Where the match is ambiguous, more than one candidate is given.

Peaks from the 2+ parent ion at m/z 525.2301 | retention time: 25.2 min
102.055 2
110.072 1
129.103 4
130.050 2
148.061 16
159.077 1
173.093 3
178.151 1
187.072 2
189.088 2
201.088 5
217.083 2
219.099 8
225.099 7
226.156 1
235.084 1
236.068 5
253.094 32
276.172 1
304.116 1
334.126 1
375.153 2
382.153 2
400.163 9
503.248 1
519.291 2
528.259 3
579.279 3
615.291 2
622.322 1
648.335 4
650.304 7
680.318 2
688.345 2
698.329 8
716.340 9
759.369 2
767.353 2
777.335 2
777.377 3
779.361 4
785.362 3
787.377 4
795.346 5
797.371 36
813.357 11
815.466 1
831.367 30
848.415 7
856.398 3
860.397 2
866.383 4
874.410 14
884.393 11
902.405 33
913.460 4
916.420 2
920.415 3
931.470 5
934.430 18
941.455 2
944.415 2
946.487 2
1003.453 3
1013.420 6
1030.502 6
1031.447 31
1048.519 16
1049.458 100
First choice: DHFKSTDAE
Conf.: 99%
Calculated mass: 1048.4462 Da
Intensity explained: 73%
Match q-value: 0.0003
Organism: Homo sapiens
Observed mass: 1048.446 Da
Peak labels:
- immonium E, 102.06
- immonium H, 110.07
- y1-H2O, 130.05
- y1, 148.06
- int(DA-CO), 159.08
- int(DA), 187.07
- int(ST), 189.09
- y2-H2O, 201.09
- int(TD), 217.08
- y2, 219.10
- a2, 225.10
- b2-H2O, 235.08
- b2, 253.09
- int(FK), 276.17
- int(STD), 304.12
- y3, 334.13
- int(STDA), 375.15
- b3-H2O, 382.15
- b3, 400.16
- b4, 528.26
- b5, 615.29
- y6, 650.30
- a6, 688.35
- b6-H2O, 698.33
- b6, 716.34
- y7-H2O, 779.36
- y7, 797.37
- b7-H2O, 813.36
- b7, 831.37
- a8, 874.41
- b8-H2O, 884.39
- b8, 902.41
- y8-H2O, 916.42
- y8, 934.43
- precursor, 1049.46

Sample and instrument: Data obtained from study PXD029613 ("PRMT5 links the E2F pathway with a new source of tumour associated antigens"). Sample organism: Homo sapiens. Conditions of this sample: strain: HCT116; material: colon cancer cells. Take into account that no protease digestion was applied to these peptides. Analysis was carried out on Orbitrap Fusion Lumos.